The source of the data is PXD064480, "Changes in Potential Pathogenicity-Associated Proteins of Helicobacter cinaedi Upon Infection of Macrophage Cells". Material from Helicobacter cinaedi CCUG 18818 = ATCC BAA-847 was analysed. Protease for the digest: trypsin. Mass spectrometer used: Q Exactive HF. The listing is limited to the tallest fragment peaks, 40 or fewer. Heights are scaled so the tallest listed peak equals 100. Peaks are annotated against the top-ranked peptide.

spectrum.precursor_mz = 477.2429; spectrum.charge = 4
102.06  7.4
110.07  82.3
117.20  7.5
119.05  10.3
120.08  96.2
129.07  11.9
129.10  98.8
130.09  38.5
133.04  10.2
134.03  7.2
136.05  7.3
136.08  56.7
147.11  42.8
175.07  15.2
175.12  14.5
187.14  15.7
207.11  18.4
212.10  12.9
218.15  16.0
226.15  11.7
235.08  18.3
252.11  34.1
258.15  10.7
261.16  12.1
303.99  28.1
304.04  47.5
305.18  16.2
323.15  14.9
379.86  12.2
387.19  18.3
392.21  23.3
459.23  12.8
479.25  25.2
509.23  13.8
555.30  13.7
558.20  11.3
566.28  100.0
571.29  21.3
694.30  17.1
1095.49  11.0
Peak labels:
- 147.11: y1 +K
- 218.15: y2 +A
- 305.18: y3 +S
- 392.21: y4 +S
- 479.25: y5 +S
- 566.28: y6 +S
- 252.11: b2 +NH
- 323.15: b3 +A
- 129.10: y1-18
- 130.09: y1-17
- 235.08: b2-17
- 175.07: int SS
- 258.15: int KE
- 102.06: E immonium
- 110.07: H immonium
- 120.08: F immonium
- 136.08: Y immonium
Interpretation: NHAIHKEYFSISSSSAK
Probability: 0.99
Protein match: S-adenosylmethionine:tRNA ribosyltransferase-isomerase (queA, A0AAI8MPA3)
Protein's organism: Helicobacter cinaedi
Precursor neutral mass: 1904.942 Da
Order not fixed by the main ion series: N1-H2, I4-I11